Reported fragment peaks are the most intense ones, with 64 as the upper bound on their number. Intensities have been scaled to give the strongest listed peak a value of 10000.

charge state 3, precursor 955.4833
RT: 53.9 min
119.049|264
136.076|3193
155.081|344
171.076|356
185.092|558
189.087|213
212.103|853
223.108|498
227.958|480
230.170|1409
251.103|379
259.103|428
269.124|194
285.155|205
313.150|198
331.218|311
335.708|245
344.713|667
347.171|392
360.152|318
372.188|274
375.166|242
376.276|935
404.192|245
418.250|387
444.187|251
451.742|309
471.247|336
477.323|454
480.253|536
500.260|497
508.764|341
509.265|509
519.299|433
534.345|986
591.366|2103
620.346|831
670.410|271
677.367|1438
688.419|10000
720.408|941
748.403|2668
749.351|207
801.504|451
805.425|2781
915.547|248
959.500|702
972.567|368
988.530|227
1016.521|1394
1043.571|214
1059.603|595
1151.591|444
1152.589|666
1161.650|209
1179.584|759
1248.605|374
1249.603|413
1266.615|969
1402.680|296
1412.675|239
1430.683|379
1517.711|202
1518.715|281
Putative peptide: (+229.16)-TSTTGAGPGGYSYSSTTSGNLPGGTK(+229.16) [99%]
Modifications: a TMT 6/10/11-plex tag on the N-terminus and a TMT 6/10/11-plex tag on K26; Mass error: +1.4 ppm; Explained intensity: 85%; Backbone bonds with an ion: 20 of 25; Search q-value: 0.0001; Protein's organism: Drosophila melanogaster; Observed mass: 2863.428 Da; Order taken from the database: P8-G9, Y13-T17
Labelled peaks:
| m/z | ion |
|---|---|
| 376.276 | y1 +K(+229.16) |
| 477.323 | y2 +T |
| 534.345 | y3 +G |
| 591.366 | y4 +G |
| 688.419 | y5 +P |
| 344.713 | y5^2 |
| 801.504 | y6 +L |
| 915.547 | y7 +N |
| 972.567 | y8 +G |
| 1059.603 | y9 +S |
| 331.218 | b1 +(+229.16)-T |
| 418.250 | b2 +S |
| 519.299 | b3 +T |
| 620.346 | b4 +T |
| 677.367 | b5 +G |
| 748.403 | b6 +A |
| 805.425 | b7 +G |
| 959.500 | b9 +PG |
| 1016.521 | b10 +G |
| 1179.584 | b11 +Y |
| 1266.615 | b12 +S |
| 670.410 | y5-H2O |
| 335.708 | y5-H2O^2 |
| 1248.605 | b12-H2O |
| 720.408 | a6 |
| 988.530 | a10 |
| 1151.591 | a11 |
| 155.081 | int(GP) |
| 171.076 | int(ST-H2O) |
| 189.087 | int(ST) |
| 212.103 | int(GPG) |
| 223.108 | int(YS-CO) |
| 251.103 | int(YS) |
| 259.103 | int(SGN) |
| 269.124 | int(GPGG) |
| 285.155 | int(GNL) |
| 313.150 | int(PGGT) |
| 360.152 | int(TSGN) |
| 372.188 | int(SGNL) |
| 375.166 | int(PGGY) |
| 136.076 | Y immonium |
| 230.170 | intact tag |
| 1249.603 | b12-H2O isotope |

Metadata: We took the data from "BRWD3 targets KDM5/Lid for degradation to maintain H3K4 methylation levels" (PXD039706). Derived from Drosophila melanogaster. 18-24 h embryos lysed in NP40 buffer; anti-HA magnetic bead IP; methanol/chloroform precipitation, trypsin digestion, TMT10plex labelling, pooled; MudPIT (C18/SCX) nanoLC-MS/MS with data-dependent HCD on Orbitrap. Sample conditions: material: embryos; time: 18-24 h after egg laying; extract: anti-HA immunoprecipitation; mixed conditions: BRWD3-HA IP and Oregon-R control IP, 3 replicates each. Digestion enzyme: trypsin. Tandem mass spectra were obtained on Orbitrap Fusion by means of HCD fragmentation.